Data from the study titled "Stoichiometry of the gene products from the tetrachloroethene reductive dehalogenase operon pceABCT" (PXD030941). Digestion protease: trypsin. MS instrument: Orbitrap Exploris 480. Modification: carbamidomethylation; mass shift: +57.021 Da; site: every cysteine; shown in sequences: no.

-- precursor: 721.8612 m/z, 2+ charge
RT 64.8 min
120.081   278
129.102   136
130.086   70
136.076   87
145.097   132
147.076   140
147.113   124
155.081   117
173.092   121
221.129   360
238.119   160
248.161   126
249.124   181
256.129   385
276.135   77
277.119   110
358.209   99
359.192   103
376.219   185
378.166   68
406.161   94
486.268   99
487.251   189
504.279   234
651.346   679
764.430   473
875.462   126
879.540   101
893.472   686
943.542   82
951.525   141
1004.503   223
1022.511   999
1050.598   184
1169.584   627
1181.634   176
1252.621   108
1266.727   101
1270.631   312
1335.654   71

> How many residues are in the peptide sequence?
Residue count: 12.

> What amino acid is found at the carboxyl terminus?
Lysine, symbol K.

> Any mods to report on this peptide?
No, nothing to report.

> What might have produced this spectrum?
ATTFEELFQQTK
How sure: 99%

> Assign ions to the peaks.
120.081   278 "imm(F)"
129.102   136 "y1-H2O"
130.086   70 "y1-NH3"
136.076   87 "?"
145.097   132 "a2"
147.076   140 "?"
147.113   124 "y1"
155.081   117 "b2-H2O"
173.092   121 "b2"
221.129   360 "int TF-CO"
238.119   160 "?"
248.161   126 "y2"
249.124   181 "int TF"
256.129   385 "b3-H2O"
276.135   77 "int FQ"
277.119   110 "int FE"
358.209   99 "y3-H2O"
359.192   103 "y3-NH3"
376.219   185 "y3"
378.166   68 "int TFE"
406.161   94 "int FEE"
486.268   99 "y4-H2O"
487.251   189 "y4-NH3"
504.279   234 "y4"
651.346   679 "y5"
764.430   473 "y6"
875.462   126 "y7-H2O"
879.540   101 "?"
893.472   686 "y7"
943.542   82 "?"
951.525   141 "?"
1004.503   223 "y8-H2O"
1022.511   999 "y8"
1050.598   184 "?"
1169.584   627 "y9"
1181.634   176 "?"
1252.621   108 "y10-H2O"
1266.727   101 "?"
1270.631   312 "y10"
1335.654   71 "?"

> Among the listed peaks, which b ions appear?
b2.

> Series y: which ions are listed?
y1, y2, y3, y4, y5, y6, y7, y8, y9 and y10.

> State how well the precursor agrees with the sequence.
Taking 721.8617 as the calculated m/z, the error equals -0.7 ppm.